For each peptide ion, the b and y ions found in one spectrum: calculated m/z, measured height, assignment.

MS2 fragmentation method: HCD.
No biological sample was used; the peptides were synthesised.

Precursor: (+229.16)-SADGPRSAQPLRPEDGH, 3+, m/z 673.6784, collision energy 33
(156.077 m/z, 60) y1|(213.098 m/z, 50) y2|(317.202 m/z, 20) b1|(328.125 m/z, 30) y3|(388.239 m/z, 30) b2|
(407.224 m/z, 70) b6++|(450.740 m/z, 20) b7++|(460.733 m/z, 20) y8++|(486.259 m/z, 20) b8++|(503.266 m/z, 989) b3|
(550.288 m/z, 70) b9++|(554.221 m/z, 90) y5|(560.288 m/z, 50) b4|(655.357 m/z, 30) b11++|(681.847 m/z, 30) y12++|
(710.322 m/z, 10) y6|(730.374 m/z, 20) y13++|(733.407 m/z, 40) b12++|(758.884 m/z, 999) y14++|(851.916 m/z, 10) y16++|
(903.968 m/z, 20) b15++|(920.458 m/z, 70) y8|(1048.517 m/z, 10) y9|(1119.554 m/z, 20) y10|(1206.586 m/z, 30) y11

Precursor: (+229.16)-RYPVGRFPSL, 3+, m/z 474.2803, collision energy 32
(132.102 m/z, 437) y1|(193.639 m/z, 905) b1++|(219.134 m/z, 94) y2|(275.171 m/z, 406) b2++|(316.187 m/z, 343) y3|
(323.697 m/z, 62) b3++|(373.232 m/z, 156) b4++|(386.271 m/z, 219) b1|(401.742 m/z, 62) b5++|(463.255 m/z, 156) y4|
(479.793 m/z, 343) b6++|(518.285 m/z, 62) y9++|(553.327 m/z, 62) b7++|(645.369 m/z, 31) b9++|(676.378 m/z, 999) y6|
(775.446 m/z, 281) y7|(872.499 m/z, 531) y8|(1035.562 m/z, 62) y9

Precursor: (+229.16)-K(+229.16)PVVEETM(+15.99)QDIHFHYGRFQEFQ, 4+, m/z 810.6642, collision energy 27
(147.076 m/z, 333) y1|(294.218 m/z, 333) b1++|(628.010 m/z, 500) b12+++|(677.032 m/z, 333) b13+++|(722.719 m/z, 333) b14+++|
(748.347 m/z, 166) y11++|(804.889 m/z, 833) y12++|(816.439 m/z, 999) b10++|(872.981 m/z, 166) b11++|(911.437 m/z, 166) y7|
(1074.500 m/z, 166) y8|(1211.559 m/z, 166) y9

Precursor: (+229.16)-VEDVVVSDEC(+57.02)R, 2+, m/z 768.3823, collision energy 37
(175.119 m/z, 410) y1|(329.239 m/z, 360) b1|(335.150 m/z, 779) y2|(458.281 m/z, 230) b2|(464.192 m/z, 809) y3|
(573.308 m/z, 999) b3|(579.219 m/z, 60) y4|(666.251 m/z, 100) y5|(672.377 m/z, 539) b4|(765.320 m/z, 100) y6|
(771.445 m/z, 490) b5|(864.388 m/z, 110) y7|(870.513 m/z, 160) b6|(957.545 m/z, 40) b7|(963.456 m/z, 360) y8|
(1072.572 m/z, 160) b8|(1078.483 m/z, 110) y9|(1201.615 m/z, 50) b9|(1207.526 m/z, 160) y10

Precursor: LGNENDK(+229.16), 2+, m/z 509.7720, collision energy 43
(171.113 m/z, 190) b2|(285.156 m/z, 110) b3|(376.276 m/z, 999) y1|(491.303 m/z, 470) y2|(605.346 m/z, 400) y3|
(734.388 m/z, 120) y4|(848.431 m/z, 10) y5|(905.453 m/z, 50) y6

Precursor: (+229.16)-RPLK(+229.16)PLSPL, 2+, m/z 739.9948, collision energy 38
(229.155 m/z, 629) y2|(316.187 m/z, 170) y3|(386.271 m/z, 839) b1|(477.337 m/z, 599) b4++|(525.863 m/z, 140) b5++|
(526.324 m/z, 90) y5|(582.405 m/z, 709) b6++|(596.408 m/z, 130) b3|(625.921 m/z, 999) b7++|(674.447 m/z, 140) b8++|
(883.581 m/z, 100) y6|(953.666 m/z, 110) b4|(1093.718 m/z, 529) y8|(1163.803 m/z, 100) b6|(1250.835 m/z, 200) b7

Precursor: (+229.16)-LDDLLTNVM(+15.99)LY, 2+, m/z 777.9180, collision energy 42
(182.081 m/z, 40) y1|(295.165 m/z, 40) y2|(343.254 m/z, 50) b1|(458.281 m/z, 120) b2|(573.308 m/z, 909) b3|
(686.392 m/z, 999) b4|(799.476 m/z, 539) b5|(900.524 m/z, 200) b6|(1014.567 m/z, 390) b7|(1113.635 m/z, 40) b8

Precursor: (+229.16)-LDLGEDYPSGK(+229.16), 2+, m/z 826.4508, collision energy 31
(343.254 m/z, 300) b1|(376.276 m/z, 210) y1|(433.297 m/z, 150) y2|(458.281 m/z, 719) b2|(520.329 m/z, 50) y3|
(571.365 m/z, 200) b3|(617.382 m/z, 709) y4|(628.387 m/z, 100) b4|(757.429 m/z, 130) b5|(780.445 m/z, 789) y5|
(872.456 m/z, 999) b6|(895.472 m/z, 150) y6|(1024.515 m/z, 60) y7|(1035.520 m/z, 300) b7|(1081.536 m/z, 230) y8|
(1194.620 m/z, 260) y9|(1219.604 m/z, 40) b9|(1276.626 m/z, 20) b10|(1309.647 m/z, 160) y10